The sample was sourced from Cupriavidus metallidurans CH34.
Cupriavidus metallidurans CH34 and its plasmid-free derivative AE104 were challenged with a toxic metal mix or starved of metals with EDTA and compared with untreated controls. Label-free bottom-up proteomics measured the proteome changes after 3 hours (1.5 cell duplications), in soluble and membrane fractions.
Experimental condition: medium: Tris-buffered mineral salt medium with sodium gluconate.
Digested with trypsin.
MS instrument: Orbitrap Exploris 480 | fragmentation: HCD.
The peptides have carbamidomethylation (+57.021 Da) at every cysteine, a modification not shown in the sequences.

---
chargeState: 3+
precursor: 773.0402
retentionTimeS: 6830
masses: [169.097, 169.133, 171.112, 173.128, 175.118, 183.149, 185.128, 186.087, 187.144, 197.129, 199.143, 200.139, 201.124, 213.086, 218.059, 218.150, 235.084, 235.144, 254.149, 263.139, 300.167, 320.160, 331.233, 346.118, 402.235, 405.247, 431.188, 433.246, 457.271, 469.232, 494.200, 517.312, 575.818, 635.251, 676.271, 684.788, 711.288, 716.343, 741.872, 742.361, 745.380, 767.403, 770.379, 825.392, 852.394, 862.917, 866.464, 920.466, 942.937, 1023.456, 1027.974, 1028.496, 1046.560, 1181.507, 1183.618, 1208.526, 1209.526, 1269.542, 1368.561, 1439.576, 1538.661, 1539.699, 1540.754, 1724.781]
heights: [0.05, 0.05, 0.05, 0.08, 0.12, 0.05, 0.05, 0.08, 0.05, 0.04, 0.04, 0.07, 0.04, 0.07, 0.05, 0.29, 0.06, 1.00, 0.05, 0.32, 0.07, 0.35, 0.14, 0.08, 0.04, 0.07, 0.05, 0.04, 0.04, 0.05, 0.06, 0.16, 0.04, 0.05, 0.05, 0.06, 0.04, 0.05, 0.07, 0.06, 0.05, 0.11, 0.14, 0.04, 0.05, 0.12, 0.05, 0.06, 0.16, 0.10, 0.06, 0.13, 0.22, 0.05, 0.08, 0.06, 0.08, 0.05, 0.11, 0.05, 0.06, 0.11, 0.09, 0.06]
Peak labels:
218.15 → y2
331.23 → y3
517.31 → y4
1046.56 → y9
1183.62 → y10
741.87 → y13 2+
770.38 → y14 2+
862.92 → y16 2+
942.94 → y17 2+
1027.97 → y19 2+
263.14 → b2
320.16 → b3
433.25 → b4
200.14 → y2-H2O
201.12 → y2-NH3
825.39 → y15-H2O 2+
235.14 → a2
405.25 → a4
171.11 → int(GI)
185.13 → int(LA)
186.09 → int(GQ)
213.09 → int(PD)
218.06 → int(CG)
346.12 → int(CGQ)
431.19 → int(PDFA)
716.34 → int(PDFAVW)
ID: YVGICGQGPSDHPDFAVWLAK - very high, 99%
Mods: only the fixed ones
Elemental formula: C106H153N27O30S
Mass error: -0.4 ppm
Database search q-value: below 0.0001
Taxon: Cupriavidus metallidurans
Order taken from the database: Y1-V2, G6-Q7, P9-D11, P13-V17, A20-K21